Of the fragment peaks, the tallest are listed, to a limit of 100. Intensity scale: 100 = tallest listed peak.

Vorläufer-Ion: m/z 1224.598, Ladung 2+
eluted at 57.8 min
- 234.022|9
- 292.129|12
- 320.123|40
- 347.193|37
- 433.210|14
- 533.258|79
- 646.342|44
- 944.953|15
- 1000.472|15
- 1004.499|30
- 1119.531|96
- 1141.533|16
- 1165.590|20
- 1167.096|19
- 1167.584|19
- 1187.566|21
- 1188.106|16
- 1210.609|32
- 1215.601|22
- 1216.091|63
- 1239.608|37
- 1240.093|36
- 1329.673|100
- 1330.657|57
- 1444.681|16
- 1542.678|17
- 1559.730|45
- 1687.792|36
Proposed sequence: N[+0.9840]GFIQSLKDDPSQSANVLGEAQ[+0.9840]K 0.80 / other 0.20
Fragment annotation: y13 = 1329.67, b10 = 1119.53, y5 = 533.26, precursor-NH3²⁺ = 1216.09, y15 = 1559.73, y6 = 646.34, b3 = 320.12, y3 = 347.19, y16 = 1687.79, b9 = 1004.50, precursor-H2O²⁺ = 1215.60, y22²⁺ = 1167.10, y15-NH3 = 1542.68, y14 = 1444.68, b4 = 433.21, a3 = 292.13

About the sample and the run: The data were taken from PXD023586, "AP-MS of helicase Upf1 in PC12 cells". Organism: Rattus norvegicus. Experimental condition: strain: PC12; material: cells; treatment: none (naive); extract: immunoprecipitate, on-bead tryptic digest; mixed pair: Upf1 IP (heavy 18O) and IgG control IP (light 16O). Protease for the digest: trypsin. Which instrument and fragmentation? Q Exactive and HCD.